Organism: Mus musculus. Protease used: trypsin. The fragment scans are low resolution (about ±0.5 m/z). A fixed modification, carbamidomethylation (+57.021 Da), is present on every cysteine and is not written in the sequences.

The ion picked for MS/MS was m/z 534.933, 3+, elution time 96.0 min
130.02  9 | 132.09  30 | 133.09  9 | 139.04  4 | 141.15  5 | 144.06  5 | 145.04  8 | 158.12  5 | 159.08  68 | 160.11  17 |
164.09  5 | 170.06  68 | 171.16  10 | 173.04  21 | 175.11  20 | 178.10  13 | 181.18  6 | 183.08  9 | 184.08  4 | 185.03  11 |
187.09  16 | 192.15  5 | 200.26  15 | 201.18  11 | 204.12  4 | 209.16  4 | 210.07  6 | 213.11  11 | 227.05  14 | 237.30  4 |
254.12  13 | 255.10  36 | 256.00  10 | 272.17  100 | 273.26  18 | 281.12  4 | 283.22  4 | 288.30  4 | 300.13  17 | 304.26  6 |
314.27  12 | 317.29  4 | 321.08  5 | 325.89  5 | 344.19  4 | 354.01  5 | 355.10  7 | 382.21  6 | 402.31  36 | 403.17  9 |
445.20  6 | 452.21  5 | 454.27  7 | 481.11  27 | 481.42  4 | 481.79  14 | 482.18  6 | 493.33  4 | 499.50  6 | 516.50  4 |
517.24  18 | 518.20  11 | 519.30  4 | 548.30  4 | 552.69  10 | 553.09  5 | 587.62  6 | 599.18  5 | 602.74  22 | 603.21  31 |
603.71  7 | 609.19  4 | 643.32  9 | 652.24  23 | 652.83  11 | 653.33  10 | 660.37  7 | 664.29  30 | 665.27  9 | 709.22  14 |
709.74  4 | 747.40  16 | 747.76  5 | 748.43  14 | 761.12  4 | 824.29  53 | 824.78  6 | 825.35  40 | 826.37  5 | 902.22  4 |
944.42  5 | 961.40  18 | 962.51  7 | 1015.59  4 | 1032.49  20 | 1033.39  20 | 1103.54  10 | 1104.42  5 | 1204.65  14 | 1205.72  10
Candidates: {"WIVTAAHCFDNIR": 0.99}
Chemical formula: C72H107N21O19S; Theoretical neutral mass: 1601.7773 Da; Intensity explained: 44%; Backbone bonds with an ion: 12 of 12; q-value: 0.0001; Organism: Mus musculus; Neutral mass: 1601.777 Da; Stretches of unproven order: none
Explained peaks: 159.08 (W immonium); 175.11 (y1+); 200.26 (b3++); 272.17 (a2+); 288.30 (y2+); 300.13 (b2+); 402.31 (y3+); 403.17 (y3+ isotope); 481.11 (y7++); 517.24 (y4+); 552.69 (y9++); 603.21 (y10++); 643.32 (y11-H2O++); 652.24 (y11++); 664.29 (y5+); 665.27 (y5+ isotope); 709.22 (y12++); 824.29 (y6+); 944.42 (y7-NH3+); 961.40 (y7+); 962.51 (y7+ isotope); 1032.49 (y8+); 1103.54 (y9+); 1104.42 (y9+ isotope); 1204.65 (y10+); 1205.72 (y10+ isotope)